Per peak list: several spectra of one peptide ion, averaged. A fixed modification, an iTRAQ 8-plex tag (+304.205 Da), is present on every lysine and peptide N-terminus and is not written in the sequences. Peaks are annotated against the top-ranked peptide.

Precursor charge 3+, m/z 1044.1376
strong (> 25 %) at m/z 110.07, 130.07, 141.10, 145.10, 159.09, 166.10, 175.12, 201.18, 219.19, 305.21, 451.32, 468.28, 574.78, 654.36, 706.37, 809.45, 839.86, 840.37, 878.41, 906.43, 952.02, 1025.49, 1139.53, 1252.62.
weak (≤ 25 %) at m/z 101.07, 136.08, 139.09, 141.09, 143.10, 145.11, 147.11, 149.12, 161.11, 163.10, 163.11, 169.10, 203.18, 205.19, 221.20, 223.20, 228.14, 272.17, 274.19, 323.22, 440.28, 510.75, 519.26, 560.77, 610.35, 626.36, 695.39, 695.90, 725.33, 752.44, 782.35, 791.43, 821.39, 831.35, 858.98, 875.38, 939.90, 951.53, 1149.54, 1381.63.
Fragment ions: 706.37 [y6], 468.28 [b1], 878.41 [y8], 175.12 [y1], 1139.53 [y10], 159.09 [W immonium], 574.78 [b7 2+], 110.07 [H immonium], 1025.49 [y9], 840.37 [b11 2+ iso1], 654.36 [b2], 305.21 [whole tag], 839.86 [b11 2+], 1252.62 [y11], 906.43 [b4], 782.35 [b10 2+], 440.28 [a1], 939.90 [b13 2+], 791.43 [b3], 101.07 [Q immonium], 821.39 [y7], 626.36 [a2], 831.35 [b11-NH3 2+], 228.14 [int(LN)], 136.08 [Y immonium], 1381.63 [y12], 510.75 [b6 2+], 875.38 [b12 2+], 274.19 [y2]
Candidates, best first:
1. YWHN[Deamidated]GGQWNDDAELNFGN[Deamidated]GNFNVR [fairly confident, 95%]
Chemical formula: C132[13C]7H188N39[15N]O44
Calculated monoisotopic mass: 3129.3908 Da
Intensity explained: 53%
Residues the ladder does not order: W8-D10, G19-N22

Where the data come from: The sample was taken from Escherichia coli. Fragmentation = HCD.